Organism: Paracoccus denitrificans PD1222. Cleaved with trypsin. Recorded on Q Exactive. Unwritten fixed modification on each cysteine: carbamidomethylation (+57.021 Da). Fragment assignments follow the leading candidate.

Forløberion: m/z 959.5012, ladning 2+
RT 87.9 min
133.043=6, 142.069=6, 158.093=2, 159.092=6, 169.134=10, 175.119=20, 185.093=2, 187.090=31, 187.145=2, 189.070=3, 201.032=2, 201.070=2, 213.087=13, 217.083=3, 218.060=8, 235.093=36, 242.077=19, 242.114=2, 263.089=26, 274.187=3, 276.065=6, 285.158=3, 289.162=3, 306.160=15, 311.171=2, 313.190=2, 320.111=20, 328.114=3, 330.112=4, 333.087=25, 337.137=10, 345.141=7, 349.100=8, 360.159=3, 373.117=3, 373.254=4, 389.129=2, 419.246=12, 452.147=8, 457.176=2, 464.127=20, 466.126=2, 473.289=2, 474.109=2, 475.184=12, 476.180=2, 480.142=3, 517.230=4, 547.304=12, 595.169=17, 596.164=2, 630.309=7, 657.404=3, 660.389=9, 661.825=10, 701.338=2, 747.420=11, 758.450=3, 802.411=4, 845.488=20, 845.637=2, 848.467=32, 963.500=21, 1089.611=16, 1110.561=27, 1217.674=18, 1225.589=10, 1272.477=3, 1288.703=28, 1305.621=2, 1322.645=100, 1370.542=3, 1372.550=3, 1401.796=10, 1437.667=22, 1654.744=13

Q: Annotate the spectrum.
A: 175.119 y1 | 274.187 y2 | 373.254 y3 | 657.404 y6 | 758.450 y7 | 845.488 y8 | 1089.611 y10 | 1217.674 y11 | 1288.703 y12 | 1401.796 y13 | 517.230 b5 | 630.309 b6 | 701.338 b7 | 158.093 y1-NH3 | 242.114 b3-H2O

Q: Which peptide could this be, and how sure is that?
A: ATSEQIAQMISTNAVVVR (confidence 90%)

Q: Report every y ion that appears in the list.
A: y1, y2, y3, y6, y7, y8, y10, y11, y12 and y13.